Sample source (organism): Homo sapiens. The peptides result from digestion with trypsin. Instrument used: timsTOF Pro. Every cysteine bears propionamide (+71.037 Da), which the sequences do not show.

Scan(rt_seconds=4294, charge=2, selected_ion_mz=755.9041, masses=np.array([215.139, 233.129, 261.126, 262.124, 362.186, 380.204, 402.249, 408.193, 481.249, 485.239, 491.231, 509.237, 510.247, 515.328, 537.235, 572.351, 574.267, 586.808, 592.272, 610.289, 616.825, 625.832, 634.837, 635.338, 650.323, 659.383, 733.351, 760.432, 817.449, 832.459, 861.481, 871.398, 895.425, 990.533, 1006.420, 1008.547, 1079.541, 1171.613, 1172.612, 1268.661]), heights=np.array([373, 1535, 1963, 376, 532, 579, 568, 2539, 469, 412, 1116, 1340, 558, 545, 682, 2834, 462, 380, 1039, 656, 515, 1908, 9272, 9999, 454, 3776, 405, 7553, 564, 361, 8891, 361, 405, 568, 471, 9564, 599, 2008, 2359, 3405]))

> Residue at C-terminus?
Arginine, symbol R.

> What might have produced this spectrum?
EIPYFTTSGIQVR
ID confidence: 99%

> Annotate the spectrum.
635.338 is y11++ iso1, 1008.547 is y9, 634.837 is y11++, 861.481 is y8, 760.432 is y7, 659.383 is y6, 1268.661 is y11, 572.351 is y5, 408.193 is int PYF, 1172.612 is y10 iso1, 1171.613 is y10, 261.126 is int PY, 625.832 is y11-H2O++, 233.129 is int PY-CO, 509.237 is int PYFT, 610.289 is int PYFTT, 402.249 is y3, 990.533 is y9-H2O, 515.328 is y4, 650.323 is b5, 485.239 is b4-H2O, 733.351 is b6-H2O, 215.139 is a2